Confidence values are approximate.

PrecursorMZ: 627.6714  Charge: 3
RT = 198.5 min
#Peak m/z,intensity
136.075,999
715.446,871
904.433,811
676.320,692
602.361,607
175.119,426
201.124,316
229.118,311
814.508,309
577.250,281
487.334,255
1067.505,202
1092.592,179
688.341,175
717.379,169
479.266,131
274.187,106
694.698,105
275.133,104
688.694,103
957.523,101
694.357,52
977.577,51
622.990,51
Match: RC[+57.0215]PYVIDYVIDLAKR - near certain
Mods: carbamidomethylation on C2 | Calculated mass: 1879.9978 Da | Mass error: -2.9 ppm | Protein match: Bifunctional protein PutA (putA, Q88D80) | Organism: Pseudomonas putida | Measured neutral mass: 1879.992 Da | Order not shown by the fragments: R1-Y4, L12-K14
Peak identities:
  136.075 immonium Y
  175.119 y1
  201.124 int. ID-CO
  229.118 int. ID
  487.334 y4
  577.250 b4
  602.361 y5
  676.320 b5
  715.446 y6
  814.508 y7
  904.433 b7
  977.577 y8
  1067.505 b8
  1092.592 y9

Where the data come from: This sample is of Pseudomonas putida KT2440 origin. The sample: strain: PaW85 (KT2440 isogenic); material: whole cells; genotype: truA deletion; medium: M9 glucose + casamino acids; time: mid-log phase. The sample was digested using trypsin. The mass spectrometer used for acquisition was LTQ Orbitrap XL.